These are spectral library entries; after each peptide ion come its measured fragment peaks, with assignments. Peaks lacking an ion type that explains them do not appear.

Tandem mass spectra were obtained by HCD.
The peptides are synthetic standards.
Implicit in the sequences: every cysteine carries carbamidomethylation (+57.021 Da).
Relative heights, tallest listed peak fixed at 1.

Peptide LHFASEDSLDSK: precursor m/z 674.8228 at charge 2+
110.072|0.04[H immonium]  129.102|0.03[y1-18]  147.113|0.03[y1]  216.134|0.02[y2-18]  223.156|0.16[a2]  234.145|0.16[y2]
251.150|1.00[b2]  257.141|0.01[internal HF-28]  285.135|0.04[internal HF]  349.172|0.05[y3]  380.208|0.01[b3-18]  398.219|0.32[b3]
462.255|0.02[y4]  469.256|0.08[b4]  549.289|0.09[y5]  556.289|0.02[b5]  609.276|0.02[y11-18^2+]  618.281|0.52[y11^2+]
664.317|0.04[y6]  665.818|0.09[precursor-18^2+]  685.330|0.01[b6]  793.358|0.04[y7]  800.357|0.03[b7]  880.390|0.15[y8]
887.391|0.02[b8]  933.413|0.01[y9-18]  951.427|0.30[y9]  982.462|0.01[b9-18]  1000.476|0.02[b9]  1080.478|0.03[y10-18]
1098.496|0.80[y10]  1115.501|0.07[b10]  1202.541|0.01[b11]
Match probability: 99%

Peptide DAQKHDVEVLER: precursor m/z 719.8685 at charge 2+
101.071|0.08[Q immonium]  159.076|0.03[a2]  175.119|0.13[y1]  187.071|0.11[b2]  200.102|0.02[internal AQ]  257.160|0.09[internal QK]
287.134|0.02[a3]  304.162|0.03[y2]  315.130|0.22[b3]  417.246|0.07[y3]  425.216|0.02[b4-18]  443.224|0.09[b4]
498.759|0.15[y8^2+]  516.314|0.11[y4]  554.297|0.03[y9-17^2+]  562.272|0.23[b5-18]  562.807|0.29[y9^2+]  580.285|0.05[b5]
617.832|0.09[y10-18^2+]  618.326|0.15[y10-17^2+]  626.838|0.13[y10^2+]  645.356|0.10[y5]  662.354|0.44[y11^2+]  695.309|0.11[b6]
710.868|0.26[precursor-18^2+]  711.359|0.70[precursor-17^2+]  744.426|0.18[y6]  794.382|0.05[b7]  859.452|0.41[y7]  923.419|0.07[b8]
996.511|1.00[y8]  1022.495|0.03[b9]  1124.604|0.13[y9]  1135.567|0.03[b10]
Match probability: 99%

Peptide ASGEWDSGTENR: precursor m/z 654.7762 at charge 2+
131.082|0.11[a2]  141.066|0.07[b2-18]  145.061|0.05[internal SG]  159.077|0.22[b2]  159.092|0.31[W immonium]  175.119|0.07[y1]
187.071|0.26[internal GE]  198.087|0.28[b3-18]  216.098|0.09[b3]  256.092|0.03[internal SGE-18]  272.136|0.03[y2-17]  274.103|0.18[internal SGE]
289.162|0.19[y2]  298.119|0.05[internal EW-18]  302.114|0.09[internal WD]  316.129|0.03[internal EW]  317.146|0.18[a4]  327.129|0.08[b4-18]
345.140|0.23[b4]  373.151|0.06[internal GEW]  418.205|0.09[y3]  460.182|0.05[internal SGEW]  473.703|0.03[y8-18^2+]  474.197|0.13[y8-17^2+]
482.710|0.06[y8^2+]  488.176|0.03[internal GEWD]  503.225|0.08[a5]  519.253|0.10[y4]  531.220|0.10[b5]  566.735|0.03[y10-18^2+]
576.275|0.43[y5]  645.299|0.05[y6-18]  645.769|0.04[precursor-18^2+]  646.269|0.09[precursor-17^2+]  663.306|0.95[y6]  760.322|0.07[y7-18]
761.314|0.05[y7-17]  778.333|1.00[y7]  946.399|0.05[y8-18]  947.390|0.05[y8-17]  964.412|0.81[y8]  1093.454|0.06[y9]
1150.477|0.16[y10]
Match probability: 99%